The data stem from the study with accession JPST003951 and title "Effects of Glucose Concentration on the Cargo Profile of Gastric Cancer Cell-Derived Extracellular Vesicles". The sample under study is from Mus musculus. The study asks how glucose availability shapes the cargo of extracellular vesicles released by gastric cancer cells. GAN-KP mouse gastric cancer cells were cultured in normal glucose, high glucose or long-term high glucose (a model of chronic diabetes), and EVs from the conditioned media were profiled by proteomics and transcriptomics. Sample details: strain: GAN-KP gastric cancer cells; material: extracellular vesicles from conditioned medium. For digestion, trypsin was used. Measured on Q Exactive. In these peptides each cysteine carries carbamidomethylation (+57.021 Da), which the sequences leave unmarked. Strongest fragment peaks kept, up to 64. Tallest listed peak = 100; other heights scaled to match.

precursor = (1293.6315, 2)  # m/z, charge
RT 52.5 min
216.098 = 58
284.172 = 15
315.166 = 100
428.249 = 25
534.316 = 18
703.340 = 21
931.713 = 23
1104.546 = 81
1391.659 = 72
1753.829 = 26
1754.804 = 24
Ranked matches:
1) TNVLYELAQYASEPSEQEHLHK (high)
Error: +3.3 ppm; Intensity explained: 85%; Cleavages seen: 8 of 21; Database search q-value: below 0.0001; Protein: NADPH--cytochrome P450 reductase (Por, P37040); Organism: Mus musculus; Precursor neutral mass: 2585.248 Da; Order not shown by the fragments: T1-N2, Y5-L7, A8-Y10, A11-E13, P14-E18, H19-L20, H21-K22
Peaks accounted for:
284.172  y2+
534.316  y4+
1104.546  y9+
1391.659  y12+
1753.829  y15+
216.098  b2+
315.166  b3+
428.249  b4+